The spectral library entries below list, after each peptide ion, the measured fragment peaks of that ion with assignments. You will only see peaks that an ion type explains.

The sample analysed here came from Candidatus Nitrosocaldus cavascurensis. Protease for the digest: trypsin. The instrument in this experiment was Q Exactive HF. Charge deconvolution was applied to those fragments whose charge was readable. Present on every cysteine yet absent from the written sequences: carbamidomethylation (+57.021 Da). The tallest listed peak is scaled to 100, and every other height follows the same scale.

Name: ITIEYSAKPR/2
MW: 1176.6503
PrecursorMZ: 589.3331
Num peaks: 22
84.081 10 immonium K-NH3
86.097 100 immonium L/I
112.087 6 immonium R-NH3
136.076 10 immonium Y
175.119 31 y1
187.144 43 a2
197.128 16 b2-H2O
215.139 45 b2
243.133 22 internal IE
272.172 9 y2
310.212 14 b3-H2O
344.182 7 internal TIE
361.203 8 y6²⁺
400.267 5 y3
457.265 7 b4
471.304 8 y4
558.335 32 y5
721.398 70 y6
832.430 13 y7-H2O
850.440 87 y7
963.526 85 y8
1064.574 37 y9
Estimated probability: 99%